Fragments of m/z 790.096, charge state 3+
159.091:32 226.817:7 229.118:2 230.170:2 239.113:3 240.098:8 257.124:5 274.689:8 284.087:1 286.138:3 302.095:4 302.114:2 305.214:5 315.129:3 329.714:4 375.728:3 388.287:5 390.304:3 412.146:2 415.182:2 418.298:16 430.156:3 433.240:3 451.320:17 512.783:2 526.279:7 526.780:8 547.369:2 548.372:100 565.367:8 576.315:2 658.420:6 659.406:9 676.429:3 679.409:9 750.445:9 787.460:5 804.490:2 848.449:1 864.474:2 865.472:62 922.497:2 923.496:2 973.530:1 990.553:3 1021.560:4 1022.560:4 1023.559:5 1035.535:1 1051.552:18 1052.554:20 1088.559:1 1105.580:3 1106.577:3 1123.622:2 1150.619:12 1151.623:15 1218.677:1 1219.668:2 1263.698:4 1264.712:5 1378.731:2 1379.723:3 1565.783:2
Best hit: [+304.2071]-IFNADWVIDGEQQPK[+304.2071] [0.99]
Mods: a TMTpro tag on the N-terminus and a TMTpro tag on K15 | Matched intensity: 84% | Bond coverage: 13 of 14 | Observed mass: 2367.266 Da
Peak assignments:
* 159.091 = imm(W)
* 229.118 = int(ID)
* 257.124 = int(QQ)
* 274.689 = y2++
* 284.087 = int(DGE-H2O)
* 286.138 = int(IDG)
* 302.095 = int(DGE)
* 302.114 = int(DW)
* 305.214 = cleaved tag
* 315.129 = int(GEQ)
* 390.304 = a1
* 415.182 = int(IDGE)
* 418.298 = b1
* 430.156 = int(DGEQ)
* 451.320 = y1
* 548.372 = y2
* 565.367 = b2
* 658.420 = y3-H2O
* 659.406 = y3-NH3
* 676.429 = y3
* 679.409 = b3
* 750.445 = b4
* 787.460 = y4-NH3
* 804.490 = y4
* 848.449 = b5-NH3
* 865.472 = b5
* 973.530 = y6-NH3
* 990.553 = y6
* 1023.559 = a6
* 1051.552 = b6
* 1052.554 = b6 M+1
* 1088.559 = y7-NH3
* 1105.580 = y7
* 1106.577 = y7 M+1
* 1150.619 = b7
* 1151.623 = b7 M+1
* 1263.698 = b8
* 1264.712 = b8 M+1
* 1378.731 = b9
* 1379.723 = b9 M+1

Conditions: Proteins were cut into peptides with trypsin. Instrument for these spectra: Orbitrap Fusion Lumos.